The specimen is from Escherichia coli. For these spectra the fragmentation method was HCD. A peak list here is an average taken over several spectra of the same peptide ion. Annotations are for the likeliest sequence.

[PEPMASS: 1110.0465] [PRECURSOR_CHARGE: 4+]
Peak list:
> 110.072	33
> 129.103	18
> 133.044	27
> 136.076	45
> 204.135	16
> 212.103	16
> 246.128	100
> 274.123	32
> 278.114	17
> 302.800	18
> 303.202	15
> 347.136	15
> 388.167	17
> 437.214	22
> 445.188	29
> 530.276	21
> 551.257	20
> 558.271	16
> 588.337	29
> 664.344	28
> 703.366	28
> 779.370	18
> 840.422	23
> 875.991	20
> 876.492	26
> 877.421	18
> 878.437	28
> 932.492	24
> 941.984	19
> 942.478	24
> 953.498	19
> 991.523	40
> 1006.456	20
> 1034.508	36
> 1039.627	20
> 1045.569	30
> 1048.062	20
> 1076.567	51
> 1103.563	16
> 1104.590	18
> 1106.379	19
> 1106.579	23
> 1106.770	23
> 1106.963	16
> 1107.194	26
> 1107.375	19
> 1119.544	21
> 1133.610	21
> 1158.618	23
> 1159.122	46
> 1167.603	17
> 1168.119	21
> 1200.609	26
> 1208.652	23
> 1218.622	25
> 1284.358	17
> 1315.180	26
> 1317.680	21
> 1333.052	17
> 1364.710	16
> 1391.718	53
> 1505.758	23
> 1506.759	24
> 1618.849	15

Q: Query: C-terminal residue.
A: Lysine, symbol K.

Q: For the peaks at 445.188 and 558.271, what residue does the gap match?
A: The gap is 113.083, which matches leucine or isoleucine (L/I), residue mass 113.084.

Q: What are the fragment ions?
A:
246.128 → a_2
1391.718 → y_13
1076.567 → y_20++
136.076 → imm. Y
991.523 → y_18++
1034.508 → y_10
110.072 → imm. H
274.123 → b_2
588.337 → y_6
445.188 → b_4
703.366 → y_7
133.044 → a_1
1315.180 → y_24++
1200.609 → b_11
1506.759 → y_14 M+1
942.478 → y_17++ M+1
1505.758 → y_14
840.422 → y_8
1168.119 → y_22-NH3++
530.276 → a_5
1048.062 → y_19++
941.984 → y_17++
129.103 → y_1-H2O
388.167 → b_3
278.114 → internal YN
558.271 → b_5
1364.710 → y_25++
204.135 → y_2
212.103 → internal NP
1618.849 → y_15
303.202 → y_3

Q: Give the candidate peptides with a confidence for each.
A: C(+57.02)INGITANKEVC(+57.02)EGYVYNSIGIVTYLNPFIGHHN(+0.98)GDIVGK
Reliability: 0.99

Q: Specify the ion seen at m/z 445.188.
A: Identity of m/z 445.188: b_4 - the first 4 residues (CING), charge 1+.

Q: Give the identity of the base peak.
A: Assignment for m/z 246.128: a_2, i.e. the first 2 residues (CI), charge 1+, minus CO.

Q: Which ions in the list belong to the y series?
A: y2, y3, y6, y7, y8, y10, y13, y14, y15, y17, y18, y19, y20, y24 and y25.

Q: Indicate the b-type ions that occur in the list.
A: b2, b3, b4, b5 and b11.